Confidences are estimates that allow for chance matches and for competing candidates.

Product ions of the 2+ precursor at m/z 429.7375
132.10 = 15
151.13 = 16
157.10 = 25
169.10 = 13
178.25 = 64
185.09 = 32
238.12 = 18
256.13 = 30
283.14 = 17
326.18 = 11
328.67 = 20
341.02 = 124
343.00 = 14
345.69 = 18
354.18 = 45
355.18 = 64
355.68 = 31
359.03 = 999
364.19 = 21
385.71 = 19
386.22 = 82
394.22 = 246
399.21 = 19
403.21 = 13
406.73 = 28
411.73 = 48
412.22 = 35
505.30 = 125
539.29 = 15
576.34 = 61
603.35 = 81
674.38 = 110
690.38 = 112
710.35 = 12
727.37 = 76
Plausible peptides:
* APNAGKSTL	99%
Modified residues: none; Calculated mass: 857.4607 Da; Mass error: -0.3 ppm; Share of listed intensity explained: 34%; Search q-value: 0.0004; Protein match: GTPase Era, mitochondrial (ERAL1, O75616); Order taken from the database: G5-K6, S7-T8
Fragment ions: 132.10 y1, 505.30 y5, 576.34 y6, 690.38 y7, 345.69 y7^2+, 394.22 y8^2+, 169.10 b2, 283.14 b3, 354.18 b4, 539.29 b6, 727.37 b8, 364.19 b8^2+, 385.71 y8-NH3^2+, 710.35 b8-NH3, 355.18 b8-H2O^2+, 355.68 b8-NH3^2+, 326.18 a4

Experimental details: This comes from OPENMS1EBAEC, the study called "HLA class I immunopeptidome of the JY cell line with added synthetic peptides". Sample species: Homo sapiens. Conditions of this sample: strain: JY cell line. These are peptides measured without any protease digest. Spectra were acquired by CID fragmentation.